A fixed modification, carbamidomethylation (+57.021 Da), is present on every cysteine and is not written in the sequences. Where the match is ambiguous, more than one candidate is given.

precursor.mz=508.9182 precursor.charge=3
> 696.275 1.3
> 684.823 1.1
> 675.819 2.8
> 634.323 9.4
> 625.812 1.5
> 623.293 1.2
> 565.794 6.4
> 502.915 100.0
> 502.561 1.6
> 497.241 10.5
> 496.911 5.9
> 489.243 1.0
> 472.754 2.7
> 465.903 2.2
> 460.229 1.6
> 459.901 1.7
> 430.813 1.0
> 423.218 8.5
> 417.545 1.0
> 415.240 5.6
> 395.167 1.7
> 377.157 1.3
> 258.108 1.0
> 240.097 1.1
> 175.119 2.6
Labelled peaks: parent-H2O+++ at 502.915 | y(10)++ at 634.323 | y(10)+++ at 423.218 | y(9)++ at 565.794 | y(7)++ at 415.240 | b(11)++ at 675.819 | y(8)++ at 472.754 | y(1) at 175.119 | y(11)+++ at 465.903 | b(3) at 395.167 | y(10)-NH3++ at 625.812 | b(3)-H2O at 377.157 | b(5) at 696.275 | b(2)-H2O at 240.097 | b(2) at 258.108
First choice: EQHWDRPSASRR
Assignment confidence: fairly high
Monoisotopic mass: 1523.7342 Da | Share of listed intensity explained: 85% | Cleavages seen: 6 of 11 | Neutral mass: 1523.733 Da

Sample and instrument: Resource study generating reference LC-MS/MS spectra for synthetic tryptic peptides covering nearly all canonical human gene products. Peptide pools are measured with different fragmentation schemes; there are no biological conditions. The sample: run type: standard. For these spectra the fragmentation method was HCD. Source: synthetic peptides.